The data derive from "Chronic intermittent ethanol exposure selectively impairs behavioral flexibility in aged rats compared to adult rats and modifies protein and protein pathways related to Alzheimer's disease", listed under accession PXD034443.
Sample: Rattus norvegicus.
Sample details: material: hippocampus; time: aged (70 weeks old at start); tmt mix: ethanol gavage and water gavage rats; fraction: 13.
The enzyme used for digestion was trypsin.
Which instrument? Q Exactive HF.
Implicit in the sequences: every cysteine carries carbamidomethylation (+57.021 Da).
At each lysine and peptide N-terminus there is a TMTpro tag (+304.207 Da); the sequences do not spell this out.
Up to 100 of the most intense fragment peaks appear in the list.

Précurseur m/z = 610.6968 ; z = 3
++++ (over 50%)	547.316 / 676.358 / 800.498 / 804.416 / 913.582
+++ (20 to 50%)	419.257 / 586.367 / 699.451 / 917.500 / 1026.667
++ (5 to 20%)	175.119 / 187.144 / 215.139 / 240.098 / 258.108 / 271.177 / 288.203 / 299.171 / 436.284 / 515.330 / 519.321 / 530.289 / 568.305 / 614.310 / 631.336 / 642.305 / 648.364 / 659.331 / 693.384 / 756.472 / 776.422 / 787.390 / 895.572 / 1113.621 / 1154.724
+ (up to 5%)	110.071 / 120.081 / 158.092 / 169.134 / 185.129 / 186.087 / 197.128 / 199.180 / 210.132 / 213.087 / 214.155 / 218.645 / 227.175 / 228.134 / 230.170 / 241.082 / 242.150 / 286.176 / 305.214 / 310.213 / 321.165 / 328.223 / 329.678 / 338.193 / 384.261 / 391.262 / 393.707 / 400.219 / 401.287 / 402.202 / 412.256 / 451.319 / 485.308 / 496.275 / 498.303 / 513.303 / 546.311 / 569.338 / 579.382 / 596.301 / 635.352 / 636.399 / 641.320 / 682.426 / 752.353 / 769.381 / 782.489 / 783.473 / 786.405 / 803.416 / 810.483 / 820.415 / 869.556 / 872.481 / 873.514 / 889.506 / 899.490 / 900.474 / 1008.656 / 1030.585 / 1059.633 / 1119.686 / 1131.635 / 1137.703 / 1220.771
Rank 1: NQEQLLTLANILR - 99%
Modified residues: only the fixed ones
Molecular formula: C74[13C]7H141N21[15N]2O24
Theoretical neutral mass: 1829.0695 Da
Matched intensity: 88%
Protein: Heme-binding protein 2 (Hebp2, A6JPA3)
Position in protein: 149-161
Neutral mass: 1829.069 Da
Order not shown by the fragments: none
Interpreted peaks:
175.119	y1
288.203	y2
401.287	y3
515.330	y4
586.367	y5
699.451	y6
800.498	y7
913.582	y8
1026.667	y9
1154.724	y10
419.257	b1
547.316	b2
676.358	b3
804.416	b4
917.500	b5
1030.585	b6
1131.635	b7
158.092	y1-NH3
271.177	y2-NH3
384.261	y3-NH3
498.303	y4-NH3
569.338	y5-NH3
682.426	y6-NH3
782.489	y7-H2O
783.473	y7-NH3
895.572	y8-H2O
1008.656	y9-H2O
1137.703	y10-NH3
530.289	b2-NH3
659.331	b3-NH3
786.405	b4-H2O
787.390	b4-NH3
899.490	b5-H2O
900.474	b5-NH3
1113.621	b7-H2O
391.262	a1
519.321	a2
648.364	a3
776.422	a4
889.506	a5
185.129	internal LA
186.087	internal AN
187.144	internal LT-CO
197.128	internal LT-H2O
199.180	internal LL-CO
214.155	internal QL-CO
215.139	internal LT
227.175	internal LL
228.134	internal NI
240.098	internal QE-H2O
242.150	internal QL
258.108	internal QE
286.176	internal TLA
299.171	internal LAN
310.213	internal LLT-H2O
328.223	internal LLT
400.219	internal TLAN
412.256	internal LANI
305.214	cleaved tag